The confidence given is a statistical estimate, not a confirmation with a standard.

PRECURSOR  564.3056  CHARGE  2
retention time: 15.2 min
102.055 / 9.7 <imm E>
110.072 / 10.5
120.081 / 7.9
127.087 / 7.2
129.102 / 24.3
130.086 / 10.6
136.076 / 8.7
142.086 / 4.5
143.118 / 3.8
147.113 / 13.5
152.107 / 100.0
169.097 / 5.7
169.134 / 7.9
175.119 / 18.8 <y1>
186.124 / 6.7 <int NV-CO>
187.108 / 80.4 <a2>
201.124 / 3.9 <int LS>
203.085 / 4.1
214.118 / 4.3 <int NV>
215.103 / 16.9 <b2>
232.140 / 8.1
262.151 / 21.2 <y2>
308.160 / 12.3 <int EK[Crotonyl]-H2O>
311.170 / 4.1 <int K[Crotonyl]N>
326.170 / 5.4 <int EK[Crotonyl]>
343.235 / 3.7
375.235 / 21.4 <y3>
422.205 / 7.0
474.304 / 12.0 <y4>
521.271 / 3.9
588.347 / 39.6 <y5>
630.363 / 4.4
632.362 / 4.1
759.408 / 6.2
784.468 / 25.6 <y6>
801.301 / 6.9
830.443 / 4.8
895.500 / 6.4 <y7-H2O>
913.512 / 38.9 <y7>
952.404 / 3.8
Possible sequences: {"DVEK[Crotonyl]NVLSR": "very high"}
Modified residues: crotonylation on K4; Elemental formula: C48H82N14O17; Error: -1.4 ppm; Share of listed intensity explained: 56%; Bond coverage: 7 of 8; Source protein: Formyltetrahydrofolate deformylase (purU, P37051)

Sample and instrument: Organism: Escherichia coli. Sample details: material: whole-cell protein; genotype: wild type; extract: crotonyl-lysine peptide enrichment. The proteins had been digested by trypsin. Run on Q Exactive, fragmented with HCD.